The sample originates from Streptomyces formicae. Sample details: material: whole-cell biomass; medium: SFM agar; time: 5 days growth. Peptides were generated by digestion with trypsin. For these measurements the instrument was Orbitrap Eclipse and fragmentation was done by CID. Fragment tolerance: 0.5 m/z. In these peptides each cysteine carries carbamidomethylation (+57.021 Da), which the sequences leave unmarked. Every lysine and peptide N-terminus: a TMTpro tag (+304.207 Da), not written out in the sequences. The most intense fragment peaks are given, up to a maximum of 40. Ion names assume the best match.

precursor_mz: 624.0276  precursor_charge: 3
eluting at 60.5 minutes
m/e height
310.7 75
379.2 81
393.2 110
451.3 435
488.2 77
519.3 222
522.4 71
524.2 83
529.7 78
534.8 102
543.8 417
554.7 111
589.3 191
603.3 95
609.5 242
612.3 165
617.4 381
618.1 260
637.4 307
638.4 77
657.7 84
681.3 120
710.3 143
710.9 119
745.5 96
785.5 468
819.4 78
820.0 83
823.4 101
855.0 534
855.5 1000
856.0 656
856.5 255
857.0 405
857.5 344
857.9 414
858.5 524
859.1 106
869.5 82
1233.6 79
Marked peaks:
451.3	y1
637.4	y2
823.4	y4
554.7	y7²⁺
524.2	b7²⁺
1233.6	b9
617.4	b9²⁺
710.3	b10²⁺
745.5	b4-NH3
543.8	b8-H2O²⁺
618.1	precursor-H2O³⁺
638.4	y2 13C
Call: RTSLPSTGEWK
Probability: 99%
Calculated monoisotopic mass: 1869.0605 Da
Precursor error: +0.2 ppm
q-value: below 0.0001
Source protein: Putative large multi-functional protein (KY5_0679, A0A291Q2I4)
Location: 745-755
Taxon: Streptomyces formicae
Observed mass: 1869.061 Da
Order not fixed by the main ion series: R1-L4, P5-T7, G8-E9